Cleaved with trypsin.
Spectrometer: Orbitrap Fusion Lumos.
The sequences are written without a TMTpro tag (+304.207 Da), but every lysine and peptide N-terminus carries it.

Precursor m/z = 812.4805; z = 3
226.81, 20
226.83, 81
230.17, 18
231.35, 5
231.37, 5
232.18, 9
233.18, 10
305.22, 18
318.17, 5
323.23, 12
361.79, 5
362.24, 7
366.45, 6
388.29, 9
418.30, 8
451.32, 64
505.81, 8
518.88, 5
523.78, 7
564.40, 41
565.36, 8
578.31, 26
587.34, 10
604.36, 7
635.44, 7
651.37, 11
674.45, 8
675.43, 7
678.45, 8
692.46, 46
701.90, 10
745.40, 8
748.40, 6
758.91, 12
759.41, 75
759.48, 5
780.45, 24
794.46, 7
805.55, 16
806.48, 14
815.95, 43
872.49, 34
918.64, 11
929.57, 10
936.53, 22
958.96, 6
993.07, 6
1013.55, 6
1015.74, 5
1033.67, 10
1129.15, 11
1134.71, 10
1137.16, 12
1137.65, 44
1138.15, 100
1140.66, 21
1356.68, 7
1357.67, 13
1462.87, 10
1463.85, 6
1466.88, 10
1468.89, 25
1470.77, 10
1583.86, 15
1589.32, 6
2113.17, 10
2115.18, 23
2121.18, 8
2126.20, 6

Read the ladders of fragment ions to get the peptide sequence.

Precursor m/z 812.4805 at 3+ works out to 2434.420 Da neutral mass.

y ladder as read from the C-terminus, with water plus a proton (19.018) as the base:
y1 451.32: +432.30 = K(+304.21)
y2 564.40: +113.08 = L/I
y3 692.46: +128.06 = Q
y4 805.55: +113.09 = L/I
y5 918.64: +113.09 = L/I
y6 1033.67: +115.03 = D
y7 1134.71: +101.04 = T
Intact peptide (MH+) less the final y ion: 1300.72 = a gap that this step does not resolve

We read the b series from the N-terminus, starting from a proton (1.007):
b1 362.24: +361.23 = G with the terminal +304.21
b3 578.31: +216.07 = a gap (could be D + T, or E + S, in either order)

Joining the ladders at b 578.31 and y 1134.71: 723.41 = a gap that this step does not resolve

Sequence with mass gaps: G<216.07><723.41>TDLLQLK. L = Leu or Ile.

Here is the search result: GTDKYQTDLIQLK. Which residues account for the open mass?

216.07 = TD (calculated 216.075)
723.41 = K(+304.21)YQ (calculated 723.424)
Calculated mass 2434.425 Da; observed 2434.420 Da.

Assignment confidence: firm
Explained peaks:
451.32  y1
564.40  y2
692.46  y3
805.55  y4
918.64  y5
1033.67  y6
1134.71  y7
929.57  y10 2+
362.24  b1
578.31  b3
505.81  b4 2+
587.34  b5 2+
651.37  b6 2+
701.90  b7 2+
759.41  b8 2+
815.95  b9 2+
872.49  b10 2+
936.53  b11 2+
993.07  b12 2+
674.45  y3-H2O
675.43  y3-NH3
806.48  p-H2O 3+
305.22  intact tag